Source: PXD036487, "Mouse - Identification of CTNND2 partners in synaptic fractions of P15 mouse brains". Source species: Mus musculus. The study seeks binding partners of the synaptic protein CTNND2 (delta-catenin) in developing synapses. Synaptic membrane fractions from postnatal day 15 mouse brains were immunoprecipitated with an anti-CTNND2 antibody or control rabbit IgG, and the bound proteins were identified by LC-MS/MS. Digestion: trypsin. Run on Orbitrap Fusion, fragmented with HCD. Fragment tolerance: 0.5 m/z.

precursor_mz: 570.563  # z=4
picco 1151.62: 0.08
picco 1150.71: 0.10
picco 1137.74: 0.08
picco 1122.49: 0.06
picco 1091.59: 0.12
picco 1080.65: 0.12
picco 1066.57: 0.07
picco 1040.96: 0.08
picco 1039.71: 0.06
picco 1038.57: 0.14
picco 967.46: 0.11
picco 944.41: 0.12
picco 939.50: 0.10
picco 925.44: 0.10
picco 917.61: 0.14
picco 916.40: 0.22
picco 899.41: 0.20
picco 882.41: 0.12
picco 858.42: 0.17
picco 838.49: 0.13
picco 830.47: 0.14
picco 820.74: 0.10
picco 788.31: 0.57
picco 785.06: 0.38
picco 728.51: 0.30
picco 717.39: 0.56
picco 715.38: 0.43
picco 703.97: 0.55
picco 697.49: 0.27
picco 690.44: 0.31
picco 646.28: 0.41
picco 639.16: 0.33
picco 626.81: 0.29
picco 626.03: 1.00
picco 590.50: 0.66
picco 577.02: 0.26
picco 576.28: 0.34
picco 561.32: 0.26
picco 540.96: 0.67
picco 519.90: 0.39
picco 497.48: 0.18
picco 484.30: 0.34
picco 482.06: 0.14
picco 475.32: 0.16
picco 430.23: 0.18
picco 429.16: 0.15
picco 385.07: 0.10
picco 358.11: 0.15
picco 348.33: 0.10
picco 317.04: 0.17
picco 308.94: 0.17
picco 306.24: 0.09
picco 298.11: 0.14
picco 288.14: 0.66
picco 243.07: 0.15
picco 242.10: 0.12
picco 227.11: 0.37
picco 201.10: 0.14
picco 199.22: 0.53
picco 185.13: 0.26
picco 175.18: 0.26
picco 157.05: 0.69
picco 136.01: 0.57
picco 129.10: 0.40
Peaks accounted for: 175.18 = y1 +R | 288.14 = y2 +L | 646.28 = y5 +NED | 717.39 = y6 +A | 788.31 = y7 +A | 916.40 = y8 +Q | 243.07 = b2 +NK | 429.16 = b4 +GE | 967.46 = b9 | 484.30 = b9^2+ | 1080.65 = b10 +I | 540.96 = b10^2+ | 590.50 = b11^2+ +V | 626.03 = b12^2+ +A | 157.05 = y1-H2O | 899.41 = y8-NH3 | 939.50 = a9 or b18^2+
ID: NKGEKPEALIVALQAANEDLR
Estimated confidence: firm
Modified residues: none; Formula: C98H167N29O33; Calculated mass: 2278.2281 Da; Intensity explained: 41%; Bond coverage: 12 of 20; Organism: Mus musculus; Precursor neutral mass: 2278.223 Da; Residues the ladder does not order: N1-K2, G3-E4, K5-L9, N17-D19